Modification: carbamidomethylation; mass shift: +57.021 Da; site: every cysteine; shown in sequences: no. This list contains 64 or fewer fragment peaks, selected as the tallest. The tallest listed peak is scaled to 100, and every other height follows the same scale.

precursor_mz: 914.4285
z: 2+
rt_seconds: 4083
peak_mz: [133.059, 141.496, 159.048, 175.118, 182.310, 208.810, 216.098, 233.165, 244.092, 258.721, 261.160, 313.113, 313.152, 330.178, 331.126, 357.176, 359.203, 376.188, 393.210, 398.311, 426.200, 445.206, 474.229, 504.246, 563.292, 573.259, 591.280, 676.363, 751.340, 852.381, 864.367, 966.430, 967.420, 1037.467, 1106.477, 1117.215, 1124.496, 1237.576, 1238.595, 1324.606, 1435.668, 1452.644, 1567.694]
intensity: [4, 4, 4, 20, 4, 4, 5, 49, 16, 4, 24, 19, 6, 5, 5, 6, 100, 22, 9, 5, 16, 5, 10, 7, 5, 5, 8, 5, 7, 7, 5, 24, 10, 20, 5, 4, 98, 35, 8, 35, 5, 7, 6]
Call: FIDQSISANTNYDPSR [99%]
Formula: C78H118N22O29
Calculated mass: 1826.8435 Da
Precursor mass error: -0.6 ppm
Cleavages seen: 12 of 15
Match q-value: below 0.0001
Taxon: Escherichia coli
Measured neutral mass: 1826.842 Da
Stretches of unproven order: F1-I2, N11-Y12, P14-S15
Fragment ions:
175.118: y(1)
216.098: internal-QS
233.165: a(2)
244.092: internal-DQ
261.160: b(2)
313.113: internal-DQS-H2O
331.126: internal-DQS
357.176: internal-IDQ
359.203: y(3)
376.188: b(3)
474.229: y(4)
504.246: b(4)
573.259: b(5)-H2O
591.280: b(5)
751.340: y(6)
852.381: y(7)
966.430: y(8)
1037.467: y(9)
1106.477: y(10)-H2O
1124.496: y(10)
1237.576: y(11)
1324.606: y(12)
1435.668: y(13)-NH3
1452.644: y(13)
1567.694: y(14)

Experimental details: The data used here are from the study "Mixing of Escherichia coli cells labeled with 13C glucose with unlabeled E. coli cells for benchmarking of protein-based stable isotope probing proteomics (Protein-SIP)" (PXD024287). The origin of the sample is Escherichia coli. Conditions of this sample: strain: K-12; material: cell pellet; medium: M9 minimal medium with glucose. Proteins were cut into peptides with trypsin. Note that the data were acquired on Q Exactive Plus with HCD fragmentation.